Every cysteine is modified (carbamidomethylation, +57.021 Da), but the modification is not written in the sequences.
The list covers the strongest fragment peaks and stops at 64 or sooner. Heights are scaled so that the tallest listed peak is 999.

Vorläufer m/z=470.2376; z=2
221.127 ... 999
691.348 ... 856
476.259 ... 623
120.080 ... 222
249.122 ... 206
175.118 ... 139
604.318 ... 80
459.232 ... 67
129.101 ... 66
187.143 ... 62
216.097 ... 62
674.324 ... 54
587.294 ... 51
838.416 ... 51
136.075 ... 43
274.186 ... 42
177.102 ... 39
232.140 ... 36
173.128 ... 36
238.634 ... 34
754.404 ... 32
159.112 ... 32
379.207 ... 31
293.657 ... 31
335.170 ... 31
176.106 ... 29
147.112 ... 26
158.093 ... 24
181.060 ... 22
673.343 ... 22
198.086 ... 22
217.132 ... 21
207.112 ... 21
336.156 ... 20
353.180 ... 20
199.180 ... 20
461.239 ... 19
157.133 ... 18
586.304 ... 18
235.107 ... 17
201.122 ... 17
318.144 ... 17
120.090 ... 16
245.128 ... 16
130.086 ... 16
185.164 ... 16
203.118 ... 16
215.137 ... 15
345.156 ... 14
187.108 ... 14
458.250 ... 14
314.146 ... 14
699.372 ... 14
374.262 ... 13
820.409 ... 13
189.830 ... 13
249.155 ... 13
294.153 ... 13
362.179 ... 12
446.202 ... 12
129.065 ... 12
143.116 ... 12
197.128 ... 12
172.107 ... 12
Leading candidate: TFSQPFGR (confidence 0.99)
Calculated mass: 938.4610 Da | Mass error: -0.4 ppm | Explained intensity: 82% | Protein: Anaphase-promoting complex subunit 1 (mat-2, O18191) | Position in protein: 691-698 | Organism: Caenorhabditis elegans | Order taken from the database: none
Fragment assignments: 221.127 (a2) | 691.348 (y6) | 476.259 (y4) | 120.080 (imm F) | 249.122 (b2) | 175.118 (y1) | 604.318 (y5) | 459.232 (y4-NH3) | 216.097 (int SQ) | 674.324 (y6-NH3) | 587.294 (y5-NH3) | 838.416 (y7) | 232.140 (y2) | 238.634 (y4 2+) | 379.207 (y3) | 158.093 (y1-NH3) | 673.343 (y6-H2O) | 198.086 (int SQ-H2O) | 217.132 (int PF-CO) | 207.112 (int FS-CO) | 336.156 (b3) | 235.107 (int FS) | 318.144 (b3-H2O) | 245.128 (int PF) | 458.250 (y4-H2O) | 820.409 (y7-H2O) | 362.179 (y3-NH3) | 446.202 (b4-H2O)

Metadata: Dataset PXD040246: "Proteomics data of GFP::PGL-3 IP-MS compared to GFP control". The sample was obtained from Caenorhabditis elegans. The digest was prepared with trypsin. Setup: Orbitrap Exploris 480, HCD.